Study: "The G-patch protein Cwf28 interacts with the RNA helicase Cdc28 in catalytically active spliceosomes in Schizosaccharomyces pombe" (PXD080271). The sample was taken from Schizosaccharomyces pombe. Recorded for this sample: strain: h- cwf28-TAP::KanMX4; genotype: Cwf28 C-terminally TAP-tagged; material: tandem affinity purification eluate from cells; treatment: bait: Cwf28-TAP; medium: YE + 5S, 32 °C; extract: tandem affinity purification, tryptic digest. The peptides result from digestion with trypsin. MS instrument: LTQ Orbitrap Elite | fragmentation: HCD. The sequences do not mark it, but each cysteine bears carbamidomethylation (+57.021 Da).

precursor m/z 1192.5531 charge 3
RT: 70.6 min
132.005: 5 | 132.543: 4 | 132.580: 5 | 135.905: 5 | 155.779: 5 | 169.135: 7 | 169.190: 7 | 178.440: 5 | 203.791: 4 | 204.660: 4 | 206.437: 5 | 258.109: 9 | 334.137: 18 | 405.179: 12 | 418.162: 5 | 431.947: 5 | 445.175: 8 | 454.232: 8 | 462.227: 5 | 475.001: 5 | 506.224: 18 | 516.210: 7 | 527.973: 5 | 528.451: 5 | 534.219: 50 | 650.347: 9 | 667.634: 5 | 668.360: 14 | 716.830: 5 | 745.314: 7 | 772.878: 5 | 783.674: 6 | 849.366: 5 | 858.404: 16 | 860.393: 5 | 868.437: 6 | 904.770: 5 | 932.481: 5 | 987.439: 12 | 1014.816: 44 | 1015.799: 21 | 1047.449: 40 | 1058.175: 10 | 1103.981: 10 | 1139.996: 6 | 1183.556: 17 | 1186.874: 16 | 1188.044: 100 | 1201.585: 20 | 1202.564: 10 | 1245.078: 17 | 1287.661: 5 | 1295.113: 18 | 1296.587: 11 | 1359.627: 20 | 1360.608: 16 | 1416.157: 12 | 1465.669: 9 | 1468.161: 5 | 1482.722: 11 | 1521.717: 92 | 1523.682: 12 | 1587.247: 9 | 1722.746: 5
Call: FGEAEPNLETLPALPDAIDMDEDEKEMLSEAR - 90%
Formula: C152H239N37O58S2
Theoretical neutral mass: 3574.6331 Da
Mass error: +1.2 ppm
Share of listed intensity explained: 63%
Bond coverage: 11 of 31
Organism: Schizosaccharomyces pombe
Residues the ladder does not order: F1-E3, P6-N7, T10-L11, P12-A13, P15-I18, D19-L28, S29-R32
Peak identities: 1188.044 = y21 2+, 1521.717 = y27 2+, 534.219 = b5, 1047.449 = y18 2+, 1201.585 = b11, 1359.627 = y24 2+, 506.224 = a5, 1295.113 = y23 2+, 334.137 = b3, 1183.556 = b11-H2O, 1186.874 = prec-NH3 3+, 858.404 = b8, 668.360 = internal-PNLETL, 987.439 = b9, 405.179 = b4, 1416.157 = y25 2+, 1482.722 = b14, 1103.981 = y19 2+, 258.109 = internal-GEA, 454.232 = internal-EPNL, 745.314 = b7, 516.210 = b5-H2O, 849.366 = y14 2+, 462.227 = y4